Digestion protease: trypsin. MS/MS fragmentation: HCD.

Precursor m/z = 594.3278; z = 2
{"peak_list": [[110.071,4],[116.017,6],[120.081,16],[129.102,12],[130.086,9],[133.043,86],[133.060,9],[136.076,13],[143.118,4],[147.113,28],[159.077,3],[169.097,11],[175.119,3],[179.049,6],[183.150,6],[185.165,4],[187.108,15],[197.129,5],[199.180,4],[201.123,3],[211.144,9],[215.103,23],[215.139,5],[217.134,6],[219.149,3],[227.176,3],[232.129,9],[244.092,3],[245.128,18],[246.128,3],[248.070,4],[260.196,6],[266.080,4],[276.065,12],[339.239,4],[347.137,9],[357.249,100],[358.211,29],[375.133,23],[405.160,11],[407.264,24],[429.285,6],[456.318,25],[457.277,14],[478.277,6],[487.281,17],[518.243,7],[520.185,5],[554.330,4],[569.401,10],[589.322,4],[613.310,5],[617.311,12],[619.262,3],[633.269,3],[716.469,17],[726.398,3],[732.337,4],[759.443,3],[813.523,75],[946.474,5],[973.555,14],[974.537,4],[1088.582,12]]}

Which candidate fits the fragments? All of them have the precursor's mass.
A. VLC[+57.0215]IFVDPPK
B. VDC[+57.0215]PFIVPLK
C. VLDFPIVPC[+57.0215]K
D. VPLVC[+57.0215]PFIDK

Choose B, VDC[+57.0215]PFIVPLK.

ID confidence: almost certain, 99%
Labelled peaks: 120.081 (immonium F); 129.102 (y1-H2O); 130.086 (y1-NH3); 133.043 (immonium C(cam)); 147.113 (y1); 183.150 (internal PL-CO); 187.108 (a2); 197.129 (internal VP); 211.144 (internal PL); 215.103 (b2); 217.134 (internal PF-CO); 245.128 (internal PF); 248.070 (internal DC[+57.0215]-CO); 260.196 (y2); 276.065 (internal DC[+57.0215]); 339.239 (y3-H2O); 347.137 (a3); 357.249 (y3); 358.211 (internal PFI); 375.133 (b3); 405.160 (internal C[+57.0215]PF); 407.264 (y7 2+); 456.318 (y4); 457.277 (internal PFIV); 487.281 (y8 2+); 518.243 (internal C[+57.0215]PFI); 520.185 (internal DC[+57.0215]PF); 554.330 (internal PFIVP); 569.401 (y5); 716.469 (y6); 732.337 (b6); 813.523 (y7); 973.555 (y8); 1088.582 (y9)